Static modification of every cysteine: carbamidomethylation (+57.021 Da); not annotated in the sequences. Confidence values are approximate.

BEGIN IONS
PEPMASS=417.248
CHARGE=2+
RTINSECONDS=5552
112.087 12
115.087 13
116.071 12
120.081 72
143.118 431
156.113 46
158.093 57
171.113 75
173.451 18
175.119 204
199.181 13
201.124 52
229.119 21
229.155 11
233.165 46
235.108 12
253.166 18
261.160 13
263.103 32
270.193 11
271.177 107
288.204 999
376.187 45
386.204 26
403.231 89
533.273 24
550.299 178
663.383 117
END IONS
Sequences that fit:
  GLIFDLR	confident, 99%
Modifications: none
Calculated monoisotopic mass: 832.4807 Da
Bond coverage: 5 of 6
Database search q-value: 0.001
From protein: Peptidase, S41 family (ctpA, D5RD53)
Ion assignments: y2 = 288.204; a2 = 143.118; y1 = 175.119; y4 = 550.299; y5 = 663.383; y2-NH3 = 271.177; y3 = 403.231; b2 = 171.113; F immonium = 120.081; y1-NH3 = 158.093; DL-CO internal = 201.124; IF-CO internal = 233.165; IFD internal = 376.187; FD internal = 263.103; y3-NH3 = 386.204; y4-NH3 = 533.273; DL internal = 229.119; IF internal = 261.160; R-NH3 immonium = 112.087; FD-CO internal = 235.108; y2-H2O = 270.193

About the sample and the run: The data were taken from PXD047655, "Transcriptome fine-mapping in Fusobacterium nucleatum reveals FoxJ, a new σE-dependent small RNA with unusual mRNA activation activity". Sample: Fusobacterium nucleatum subsp. nucleatum ATCC 23726. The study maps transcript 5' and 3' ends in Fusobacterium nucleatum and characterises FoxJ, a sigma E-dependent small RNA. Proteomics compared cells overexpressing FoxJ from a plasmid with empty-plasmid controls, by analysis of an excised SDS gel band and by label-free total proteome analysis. Gel band excision with in-gel trypsin digestion, or reduction/alkylation, acetone precipitation, Lys-C/trypsin digestion of total protein; nanoLC-MS/MS on Orbitrap Fusion ETD with EASY-nLC 1000; MaxQuant label-free quantification. Conditions of this sample: strain: ATCC 23726; material: cells; genome: NZ_CP028109.1. Digestion enzyme: trypsin. Acquisition details: instrument Orbitrap Fusion, fragmentation HCD.